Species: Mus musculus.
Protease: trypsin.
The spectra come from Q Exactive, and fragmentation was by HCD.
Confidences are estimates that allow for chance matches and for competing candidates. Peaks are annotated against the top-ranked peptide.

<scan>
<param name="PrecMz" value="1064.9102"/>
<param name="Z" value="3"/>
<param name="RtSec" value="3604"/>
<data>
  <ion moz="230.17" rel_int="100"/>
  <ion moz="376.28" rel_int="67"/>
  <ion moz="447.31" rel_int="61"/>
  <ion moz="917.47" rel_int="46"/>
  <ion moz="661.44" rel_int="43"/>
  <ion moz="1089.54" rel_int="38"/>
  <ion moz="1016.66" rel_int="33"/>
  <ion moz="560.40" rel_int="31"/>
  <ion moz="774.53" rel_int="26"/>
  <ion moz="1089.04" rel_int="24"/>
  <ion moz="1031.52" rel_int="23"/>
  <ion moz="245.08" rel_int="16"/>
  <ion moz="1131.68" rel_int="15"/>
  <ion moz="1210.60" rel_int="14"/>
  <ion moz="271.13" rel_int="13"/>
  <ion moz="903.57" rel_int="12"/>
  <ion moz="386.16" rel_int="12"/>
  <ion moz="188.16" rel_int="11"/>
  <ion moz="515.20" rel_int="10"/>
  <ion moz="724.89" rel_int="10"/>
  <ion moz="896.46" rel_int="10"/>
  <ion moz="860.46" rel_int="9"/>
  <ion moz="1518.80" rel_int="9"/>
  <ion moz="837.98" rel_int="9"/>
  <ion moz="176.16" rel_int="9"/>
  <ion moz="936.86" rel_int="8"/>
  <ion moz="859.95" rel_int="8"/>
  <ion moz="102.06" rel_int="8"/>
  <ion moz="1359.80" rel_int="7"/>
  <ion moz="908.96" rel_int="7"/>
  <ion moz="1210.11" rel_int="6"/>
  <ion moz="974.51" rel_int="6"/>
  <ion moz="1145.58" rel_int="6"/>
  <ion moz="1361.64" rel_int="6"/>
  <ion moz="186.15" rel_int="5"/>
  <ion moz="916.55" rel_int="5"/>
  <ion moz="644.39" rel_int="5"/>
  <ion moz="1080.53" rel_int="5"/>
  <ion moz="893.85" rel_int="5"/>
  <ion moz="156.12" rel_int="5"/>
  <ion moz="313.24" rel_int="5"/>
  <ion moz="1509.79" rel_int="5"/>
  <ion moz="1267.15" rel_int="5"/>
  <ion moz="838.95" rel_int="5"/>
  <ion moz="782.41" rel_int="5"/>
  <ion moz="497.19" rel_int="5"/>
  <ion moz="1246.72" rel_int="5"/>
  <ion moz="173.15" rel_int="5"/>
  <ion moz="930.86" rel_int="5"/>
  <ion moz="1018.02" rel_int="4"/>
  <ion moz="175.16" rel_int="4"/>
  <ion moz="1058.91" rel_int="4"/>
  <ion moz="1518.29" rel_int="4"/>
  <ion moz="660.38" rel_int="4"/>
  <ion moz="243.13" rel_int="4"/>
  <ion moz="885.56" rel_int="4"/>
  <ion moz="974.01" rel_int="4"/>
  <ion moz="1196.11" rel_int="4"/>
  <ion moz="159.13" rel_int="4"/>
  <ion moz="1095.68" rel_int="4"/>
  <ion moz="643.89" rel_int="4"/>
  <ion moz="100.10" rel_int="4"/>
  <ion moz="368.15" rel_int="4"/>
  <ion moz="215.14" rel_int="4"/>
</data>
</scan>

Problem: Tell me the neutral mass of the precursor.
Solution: Neutral mass: 3191.709 Da; formula: (m/z − 1.00728) × 3.

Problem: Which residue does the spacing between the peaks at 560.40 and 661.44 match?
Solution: With a residue mass of 101.05, threonine (T) matches the gap of 101.04.

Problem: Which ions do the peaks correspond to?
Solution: [(230.17, "whole tag"), (376.28, "y1"), (447.31, "y2"), (917.47, "b11^2"), (661.44, "y4"), (1089.54, "b14^2 iso1"), (1016.66, "y7"), (560.40, "y3"), (774.53, "y5"), (1089.04, "b14^2"), (1031.52, "b13^2"), (245.08, "internal ED"), (1131.68, "y8"), (1210.60, "b16^2 iso1"), (903.57, "y6"), (860.46, "b10^2 iso1"), (859.95, "b10^2"), (102.06, "E immonium"), (1359.80, "y10"), (908.96, "b11-NH3^2"), (1210.11, "b16^2"), (974.51, "b12^2 iso1"), (1145.58, "b15^2"), (1080.53, "b14-NH3^2"), (1246.72, "y9"), (1058.91, "parent-H2O^3"), (243.13, "internal EL"), (885.56, "y6-H2O"), (974.01, "b12^2"), (215.14, "internal LT")]

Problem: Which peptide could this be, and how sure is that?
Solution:
* [+229.1629]-LEDEC[+57.0215]SELK[+229.1629]RDIDDLELTLAK[+229.1629] | high